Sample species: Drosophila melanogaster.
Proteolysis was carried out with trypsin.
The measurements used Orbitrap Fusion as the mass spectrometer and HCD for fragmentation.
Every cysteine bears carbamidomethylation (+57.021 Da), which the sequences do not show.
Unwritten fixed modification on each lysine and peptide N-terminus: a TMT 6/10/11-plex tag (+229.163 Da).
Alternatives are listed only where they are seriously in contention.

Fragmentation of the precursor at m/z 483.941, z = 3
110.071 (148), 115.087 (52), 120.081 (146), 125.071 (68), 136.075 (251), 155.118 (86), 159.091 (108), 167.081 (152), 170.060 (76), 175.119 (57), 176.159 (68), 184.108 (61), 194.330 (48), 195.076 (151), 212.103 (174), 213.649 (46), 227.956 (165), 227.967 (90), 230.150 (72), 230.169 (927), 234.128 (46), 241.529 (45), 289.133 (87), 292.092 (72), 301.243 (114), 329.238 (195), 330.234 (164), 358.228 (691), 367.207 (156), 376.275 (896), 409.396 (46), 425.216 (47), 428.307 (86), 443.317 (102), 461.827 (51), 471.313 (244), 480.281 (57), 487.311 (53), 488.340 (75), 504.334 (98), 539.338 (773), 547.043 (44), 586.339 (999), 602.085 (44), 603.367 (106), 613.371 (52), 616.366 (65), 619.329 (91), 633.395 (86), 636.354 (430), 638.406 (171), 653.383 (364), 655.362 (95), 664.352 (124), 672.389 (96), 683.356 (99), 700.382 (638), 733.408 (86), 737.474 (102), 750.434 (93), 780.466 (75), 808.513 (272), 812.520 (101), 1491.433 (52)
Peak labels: b_3 586.339; intact tag 230.169; y_1 376.275; y_2 539.338; b_1 358.228; b_4 700.382; y_3-NH3 636.354; y_3 653.383; immonium Y 136.075; b_2 471.313; NP internal 212.103; a_1 330.234; y_4-NH3^2 367.207; a_2 443.317; b_4-NH3 683.356; a_4 672.389; y_4 750.434; y_4-NH3 733.408; NP-CO internal 184.108
Rank 1: QLDNPNYK
Estimated confidence: 99%
Formula: C59[13C]8H106N14[15N]2O19
Calculated mass: 1448.8029 Da
Intensity explained: 64%
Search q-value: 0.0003
From protein: Calreticulin (Calr, P29413)
Location: 279-286
Species: Drosophila melanogaster
Neutral mass: 1448.801 Da